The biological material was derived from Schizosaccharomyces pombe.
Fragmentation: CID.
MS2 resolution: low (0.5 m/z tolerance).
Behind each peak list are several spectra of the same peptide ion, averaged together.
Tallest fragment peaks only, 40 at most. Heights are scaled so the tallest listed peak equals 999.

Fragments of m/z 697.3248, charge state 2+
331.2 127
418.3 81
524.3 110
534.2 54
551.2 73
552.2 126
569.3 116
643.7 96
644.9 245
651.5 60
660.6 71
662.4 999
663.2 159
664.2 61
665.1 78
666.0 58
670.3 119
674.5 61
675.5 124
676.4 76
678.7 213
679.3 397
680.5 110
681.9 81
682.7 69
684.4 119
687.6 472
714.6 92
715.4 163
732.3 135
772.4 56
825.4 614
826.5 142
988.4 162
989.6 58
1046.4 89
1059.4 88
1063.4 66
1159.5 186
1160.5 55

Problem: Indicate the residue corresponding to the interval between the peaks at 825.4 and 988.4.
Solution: The gap comes to 163.0. The residue that fits is tyrosine (Y), residue mass 163.1.

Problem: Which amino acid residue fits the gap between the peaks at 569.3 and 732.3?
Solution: Observed difference: 163.0. Matching residue: tyrosine (Y). Residue mass: 163.1.

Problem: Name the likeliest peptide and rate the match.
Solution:
  FSGNYYPFSPSK	99%

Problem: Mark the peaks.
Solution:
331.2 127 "y3"
418.3 81 "y4"
524.3 110 "unassigned"
534.2 54 "unassigned"
551.2 73 "b5-H2O"
552.2 126 "b5-NH3"
569.3 116 "b5"
643.7 96 "unassigned"
644.9 245 "unassigned"
651.5 60 "unassigned"
660.6 71 "unassigned"
662.4 999 "y6"
663.2 159 "unassigned"
664.2 61 "unassigned"
665.1 78 "unassigned"
666.0 58 "unassigned"
670.3 119 "unassigned"
674.5 61 "unassigned"
675.5 124 "unassigned"
676.4 76 "unassigned"
678.7 213 "unassigned"
679.3 397 "unassigned"
680.5 110 "unassigned"
681.9 81 "unassigned"
682.7 69 "unassigned"
684.4 119 "unassigned"
687.6 472 "unassigned"
714.6 92 "unassigned"
715.4 163 "unassigned"
732.3 135 "b6"
772.4 56 "unassigned"
825.4 614 "y7"
826.5 142 "y7 M+1"
988.4 162 "y8"
989.6 58 "y8 M+1"
1046.4 89 "b9-NH3"
1059.4 88 "unassigned"
1063.4 66 "b9"
1159.5 186 "y10"
1160.5 55 "b10"

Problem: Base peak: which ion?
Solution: m/z 662.4 is identified as y6, representing the last 6 residues (PFSPSK), charge 1+.

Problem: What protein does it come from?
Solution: Transmembrane GTPase fzo1 (fzo1, Q9USY7), residues 88 to 99.

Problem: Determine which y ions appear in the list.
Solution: y3, y4, y6, y7, y8 and y10.